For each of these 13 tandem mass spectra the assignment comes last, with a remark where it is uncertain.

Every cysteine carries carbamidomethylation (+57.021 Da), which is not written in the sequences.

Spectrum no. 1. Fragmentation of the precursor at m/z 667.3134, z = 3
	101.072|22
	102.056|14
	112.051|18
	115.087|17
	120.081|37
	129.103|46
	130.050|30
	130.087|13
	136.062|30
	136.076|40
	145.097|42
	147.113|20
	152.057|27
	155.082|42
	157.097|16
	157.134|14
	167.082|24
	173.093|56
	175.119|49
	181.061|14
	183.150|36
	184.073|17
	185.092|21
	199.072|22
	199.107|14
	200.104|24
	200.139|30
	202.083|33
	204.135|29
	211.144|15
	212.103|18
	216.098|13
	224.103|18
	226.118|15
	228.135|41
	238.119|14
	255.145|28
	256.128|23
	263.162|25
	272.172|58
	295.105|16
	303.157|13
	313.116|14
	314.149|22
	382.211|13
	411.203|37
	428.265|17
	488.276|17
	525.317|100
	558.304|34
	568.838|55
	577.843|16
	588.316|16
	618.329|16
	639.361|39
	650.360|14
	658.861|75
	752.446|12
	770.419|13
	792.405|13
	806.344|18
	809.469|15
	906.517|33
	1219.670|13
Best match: no peptide assigned

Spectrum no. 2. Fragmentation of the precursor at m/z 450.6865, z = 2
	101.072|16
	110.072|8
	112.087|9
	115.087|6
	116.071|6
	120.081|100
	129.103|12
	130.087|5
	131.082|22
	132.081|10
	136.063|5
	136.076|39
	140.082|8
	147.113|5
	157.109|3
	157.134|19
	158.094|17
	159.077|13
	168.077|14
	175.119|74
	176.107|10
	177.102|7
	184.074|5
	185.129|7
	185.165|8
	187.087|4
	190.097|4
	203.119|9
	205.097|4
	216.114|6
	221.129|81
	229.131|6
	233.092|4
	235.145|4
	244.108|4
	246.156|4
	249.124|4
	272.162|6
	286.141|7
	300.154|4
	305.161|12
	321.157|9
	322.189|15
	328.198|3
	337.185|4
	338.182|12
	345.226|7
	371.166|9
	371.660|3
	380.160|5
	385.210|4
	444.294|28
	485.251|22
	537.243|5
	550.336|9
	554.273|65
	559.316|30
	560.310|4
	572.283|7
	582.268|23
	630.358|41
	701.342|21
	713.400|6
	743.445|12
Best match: no reliable match

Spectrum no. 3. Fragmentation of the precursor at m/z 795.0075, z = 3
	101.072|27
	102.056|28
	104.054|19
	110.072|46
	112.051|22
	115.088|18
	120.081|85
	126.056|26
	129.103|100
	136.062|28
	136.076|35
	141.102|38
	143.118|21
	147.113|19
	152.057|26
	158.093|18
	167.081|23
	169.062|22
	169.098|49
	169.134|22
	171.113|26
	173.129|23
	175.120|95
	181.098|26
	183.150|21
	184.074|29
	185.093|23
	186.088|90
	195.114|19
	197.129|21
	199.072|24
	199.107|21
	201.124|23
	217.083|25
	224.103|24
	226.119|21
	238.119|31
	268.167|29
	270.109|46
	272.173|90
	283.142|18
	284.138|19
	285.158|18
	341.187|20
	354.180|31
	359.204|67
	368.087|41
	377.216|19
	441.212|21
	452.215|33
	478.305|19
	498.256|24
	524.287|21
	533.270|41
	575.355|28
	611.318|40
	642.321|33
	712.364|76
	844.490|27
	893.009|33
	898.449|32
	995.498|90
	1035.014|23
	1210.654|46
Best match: no confident match

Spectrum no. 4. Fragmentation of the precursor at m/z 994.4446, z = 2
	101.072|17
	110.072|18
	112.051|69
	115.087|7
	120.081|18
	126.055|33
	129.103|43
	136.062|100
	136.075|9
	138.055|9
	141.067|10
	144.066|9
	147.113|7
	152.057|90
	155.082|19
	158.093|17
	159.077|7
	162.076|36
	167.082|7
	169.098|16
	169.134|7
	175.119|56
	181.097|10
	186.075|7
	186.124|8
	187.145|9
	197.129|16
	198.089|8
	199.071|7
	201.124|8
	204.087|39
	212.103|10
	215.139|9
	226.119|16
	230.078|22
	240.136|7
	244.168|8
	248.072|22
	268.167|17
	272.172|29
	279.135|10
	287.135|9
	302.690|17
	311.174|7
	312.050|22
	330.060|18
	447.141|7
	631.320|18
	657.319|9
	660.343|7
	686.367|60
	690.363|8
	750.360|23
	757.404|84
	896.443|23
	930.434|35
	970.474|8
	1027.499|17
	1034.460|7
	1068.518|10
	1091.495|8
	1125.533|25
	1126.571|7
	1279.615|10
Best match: no confident match

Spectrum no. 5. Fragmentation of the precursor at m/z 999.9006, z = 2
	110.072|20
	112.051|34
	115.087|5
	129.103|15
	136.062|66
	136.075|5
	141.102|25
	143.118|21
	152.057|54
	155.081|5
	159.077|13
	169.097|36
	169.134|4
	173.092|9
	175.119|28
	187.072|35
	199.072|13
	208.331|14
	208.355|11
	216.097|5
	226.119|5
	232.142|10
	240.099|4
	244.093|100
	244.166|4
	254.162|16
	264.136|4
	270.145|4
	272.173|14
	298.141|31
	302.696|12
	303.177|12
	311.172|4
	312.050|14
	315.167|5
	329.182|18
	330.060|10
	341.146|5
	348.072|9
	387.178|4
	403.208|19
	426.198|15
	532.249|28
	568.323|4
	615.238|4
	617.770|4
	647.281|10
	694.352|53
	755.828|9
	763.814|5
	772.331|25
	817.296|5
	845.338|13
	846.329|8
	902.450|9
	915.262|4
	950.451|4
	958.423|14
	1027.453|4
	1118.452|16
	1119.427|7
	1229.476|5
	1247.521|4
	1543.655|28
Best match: no peptide assigned

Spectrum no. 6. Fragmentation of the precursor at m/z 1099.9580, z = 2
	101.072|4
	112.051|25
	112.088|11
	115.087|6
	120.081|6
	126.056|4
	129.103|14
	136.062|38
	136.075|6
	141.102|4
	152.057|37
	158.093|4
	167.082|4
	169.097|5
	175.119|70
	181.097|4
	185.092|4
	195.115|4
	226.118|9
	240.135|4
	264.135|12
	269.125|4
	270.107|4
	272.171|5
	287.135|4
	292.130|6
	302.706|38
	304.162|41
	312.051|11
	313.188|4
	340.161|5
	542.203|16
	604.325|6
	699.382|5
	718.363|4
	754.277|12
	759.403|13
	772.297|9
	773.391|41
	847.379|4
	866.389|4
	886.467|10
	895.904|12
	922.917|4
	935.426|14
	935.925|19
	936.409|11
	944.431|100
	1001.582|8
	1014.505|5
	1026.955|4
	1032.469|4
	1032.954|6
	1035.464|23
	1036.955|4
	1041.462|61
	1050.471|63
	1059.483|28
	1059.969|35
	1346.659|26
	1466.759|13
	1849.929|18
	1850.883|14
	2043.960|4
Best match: not identified

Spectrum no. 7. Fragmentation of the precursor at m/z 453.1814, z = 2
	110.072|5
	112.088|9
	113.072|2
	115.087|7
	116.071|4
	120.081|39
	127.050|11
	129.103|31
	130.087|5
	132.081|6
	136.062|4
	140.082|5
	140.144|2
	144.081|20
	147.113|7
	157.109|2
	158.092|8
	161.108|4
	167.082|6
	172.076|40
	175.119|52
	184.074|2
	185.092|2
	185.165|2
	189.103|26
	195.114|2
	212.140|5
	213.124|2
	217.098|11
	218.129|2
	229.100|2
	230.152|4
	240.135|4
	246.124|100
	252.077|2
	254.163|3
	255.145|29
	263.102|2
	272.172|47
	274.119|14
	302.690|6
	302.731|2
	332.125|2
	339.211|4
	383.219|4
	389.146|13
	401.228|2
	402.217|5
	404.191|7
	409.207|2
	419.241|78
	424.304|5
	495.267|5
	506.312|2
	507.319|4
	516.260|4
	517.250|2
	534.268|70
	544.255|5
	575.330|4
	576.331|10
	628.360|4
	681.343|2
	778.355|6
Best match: GS[+79.9663]FDFPR (95%)
Fragment annotation: [(112.088, "Imm-R-NH3"), (120.081, "Imm-F"), (127.050, "b2-H3PO4"), (157.109, "y1-H2O"), (158.092, "y1-NH3"), (175.119, "y1"), (254.163, "y2-H2O"), (255.145, "y2-NH3"), (263.102, "int. FD"), (272.172, "y2"), (274.119, "b3-H3PO4"), (389.146, "b4-H3PO4"), (401.228, "y3-H2O"), (402.217, "y3-NH3"), (404.191, "precursor-H3PO4^2+"), (419.241, "y3"), (516.260, "y4-H2O"), (534.268, "y4"), (681.343, "y5")]

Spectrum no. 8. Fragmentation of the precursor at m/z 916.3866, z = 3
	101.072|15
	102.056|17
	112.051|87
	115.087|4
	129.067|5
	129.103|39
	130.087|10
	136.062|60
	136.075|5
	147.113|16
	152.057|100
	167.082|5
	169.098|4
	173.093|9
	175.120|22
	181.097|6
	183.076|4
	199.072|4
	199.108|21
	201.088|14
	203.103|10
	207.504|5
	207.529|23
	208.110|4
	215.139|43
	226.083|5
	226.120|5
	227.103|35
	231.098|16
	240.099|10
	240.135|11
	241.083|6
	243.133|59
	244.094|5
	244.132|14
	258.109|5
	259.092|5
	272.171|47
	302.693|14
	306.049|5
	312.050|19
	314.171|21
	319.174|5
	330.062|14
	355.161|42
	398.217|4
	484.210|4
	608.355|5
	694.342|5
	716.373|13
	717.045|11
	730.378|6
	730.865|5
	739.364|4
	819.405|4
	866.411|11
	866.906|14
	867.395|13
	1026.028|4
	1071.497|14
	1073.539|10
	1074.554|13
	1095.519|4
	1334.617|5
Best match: none found

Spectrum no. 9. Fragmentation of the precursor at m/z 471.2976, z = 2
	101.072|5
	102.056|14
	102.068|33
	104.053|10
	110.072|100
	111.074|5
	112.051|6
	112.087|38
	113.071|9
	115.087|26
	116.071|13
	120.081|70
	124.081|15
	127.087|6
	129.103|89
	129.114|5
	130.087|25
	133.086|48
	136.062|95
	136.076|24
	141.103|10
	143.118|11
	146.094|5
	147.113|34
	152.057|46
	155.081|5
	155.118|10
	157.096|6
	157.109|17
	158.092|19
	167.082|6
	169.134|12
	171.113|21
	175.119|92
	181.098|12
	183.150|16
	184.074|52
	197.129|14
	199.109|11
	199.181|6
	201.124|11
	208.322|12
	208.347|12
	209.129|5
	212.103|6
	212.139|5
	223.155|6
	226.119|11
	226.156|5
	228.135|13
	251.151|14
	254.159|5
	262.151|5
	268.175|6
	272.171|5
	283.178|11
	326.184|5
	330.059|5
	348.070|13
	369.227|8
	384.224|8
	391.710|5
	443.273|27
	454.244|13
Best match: not identified

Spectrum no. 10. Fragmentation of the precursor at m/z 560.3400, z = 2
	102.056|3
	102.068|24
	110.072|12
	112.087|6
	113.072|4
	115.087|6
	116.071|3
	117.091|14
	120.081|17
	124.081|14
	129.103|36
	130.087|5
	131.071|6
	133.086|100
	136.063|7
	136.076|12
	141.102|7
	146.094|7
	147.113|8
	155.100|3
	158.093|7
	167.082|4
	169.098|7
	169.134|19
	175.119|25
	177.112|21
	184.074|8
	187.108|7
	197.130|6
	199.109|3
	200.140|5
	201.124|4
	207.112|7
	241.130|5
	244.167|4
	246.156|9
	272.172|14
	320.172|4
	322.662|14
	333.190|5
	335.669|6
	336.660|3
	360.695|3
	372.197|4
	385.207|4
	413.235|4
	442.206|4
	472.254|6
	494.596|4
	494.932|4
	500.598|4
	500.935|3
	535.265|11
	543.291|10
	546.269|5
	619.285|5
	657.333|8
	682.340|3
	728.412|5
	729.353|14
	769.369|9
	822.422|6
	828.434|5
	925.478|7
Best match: none found

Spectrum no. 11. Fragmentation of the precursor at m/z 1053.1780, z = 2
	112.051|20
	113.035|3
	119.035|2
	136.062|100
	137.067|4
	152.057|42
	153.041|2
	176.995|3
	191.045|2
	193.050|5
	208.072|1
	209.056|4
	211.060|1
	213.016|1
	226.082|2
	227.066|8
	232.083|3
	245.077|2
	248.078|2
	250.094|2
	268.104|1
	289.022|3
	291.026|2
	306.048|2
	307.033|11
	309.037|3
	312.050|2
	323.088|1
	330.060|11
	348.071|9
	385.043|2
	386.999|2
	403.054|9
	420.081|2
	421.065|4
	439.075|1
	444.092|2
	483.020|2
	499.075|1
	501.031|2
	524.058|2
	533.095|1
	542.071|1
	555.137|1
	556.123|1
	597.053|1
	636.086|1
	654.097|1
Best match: no reliable match

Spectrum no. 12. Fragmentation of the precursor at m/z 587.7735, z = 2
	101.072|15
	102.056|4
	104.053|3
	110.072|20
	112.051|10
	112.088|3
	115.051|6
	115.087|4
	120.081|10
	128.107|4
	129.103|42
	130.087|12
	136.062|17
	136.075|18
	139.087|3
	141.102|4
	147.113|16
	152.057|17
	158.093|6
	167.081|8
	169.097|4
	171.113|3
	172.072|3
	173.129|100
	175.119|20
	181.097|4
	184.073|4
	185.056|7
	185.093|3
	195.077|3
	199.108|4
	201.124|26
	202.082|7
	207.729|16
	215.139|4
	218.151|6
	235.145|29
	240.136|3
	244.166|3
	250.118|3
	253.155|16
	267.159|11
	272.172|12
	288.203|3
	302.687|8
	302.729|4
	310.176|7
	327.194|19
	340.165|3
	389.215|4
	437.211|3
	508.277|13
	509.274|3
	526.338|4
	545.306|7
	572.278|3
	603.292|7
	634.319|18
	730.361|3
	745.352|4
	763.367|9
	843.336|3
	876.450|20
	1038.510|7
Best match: no confident match

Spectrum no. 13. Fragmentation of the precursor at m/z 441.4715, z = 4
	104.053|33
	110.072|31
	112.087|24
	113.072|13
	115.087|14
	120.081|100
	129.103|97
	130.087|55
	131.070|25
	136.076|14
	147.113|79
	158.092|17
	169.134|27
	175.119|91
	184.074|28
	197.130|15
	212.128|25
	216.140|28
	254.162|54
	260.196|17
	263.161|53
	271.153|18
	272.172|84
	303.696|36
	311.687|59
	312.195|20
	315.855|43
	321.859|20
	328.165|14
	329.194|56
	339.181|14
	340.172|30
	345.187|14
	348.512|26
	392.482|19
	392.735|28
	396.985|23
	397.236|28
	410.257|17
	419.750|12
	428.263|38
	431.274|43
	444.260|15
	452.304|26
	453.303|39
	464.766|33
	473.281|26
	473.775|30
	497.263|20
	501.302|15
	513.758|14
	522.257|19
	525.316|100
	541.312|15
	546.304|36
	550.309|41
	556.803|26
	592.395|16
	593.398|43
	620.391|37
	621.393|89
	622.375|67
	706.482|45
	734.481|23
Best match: no peptide assigned

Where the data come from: Origin (species): Neurospora crassa. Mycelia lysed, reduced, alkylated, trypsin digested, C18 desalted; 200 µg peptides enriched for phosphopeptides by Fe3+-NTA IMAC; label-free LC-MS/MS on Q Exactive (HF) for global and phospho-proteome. The sample was digested using trypsin.